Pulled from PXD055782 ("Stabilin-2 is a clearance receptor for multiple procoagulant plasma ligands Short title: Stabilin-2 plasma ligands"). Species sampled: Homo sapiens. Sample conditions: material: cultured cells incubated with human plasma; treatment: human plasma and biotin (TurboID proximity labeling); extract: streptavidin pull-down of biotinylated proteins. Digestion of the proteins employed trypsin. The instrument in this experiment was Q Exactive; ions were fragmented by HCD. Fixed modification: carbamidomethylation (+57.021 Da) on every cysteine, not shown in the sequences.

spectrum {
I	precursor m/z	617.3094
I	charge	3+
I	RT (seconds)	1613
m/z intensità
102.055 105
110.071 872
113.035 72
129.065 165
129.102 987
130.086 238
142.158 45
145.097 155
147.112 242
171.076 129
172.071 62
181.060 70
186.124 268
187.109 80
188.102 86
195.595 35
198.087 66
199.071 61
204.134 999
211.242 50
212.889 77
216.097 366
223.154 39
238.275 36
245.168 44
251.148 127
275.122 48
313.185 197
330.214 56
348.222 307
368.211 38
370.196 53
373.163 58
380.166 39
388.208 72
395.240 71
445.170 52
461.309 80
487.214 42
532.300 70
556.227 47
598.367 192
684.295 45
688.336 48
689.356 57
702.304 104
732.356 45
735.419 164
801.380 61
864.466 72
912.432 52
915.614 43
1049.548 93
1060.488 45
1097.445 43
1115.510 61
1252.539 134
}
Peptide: unassigned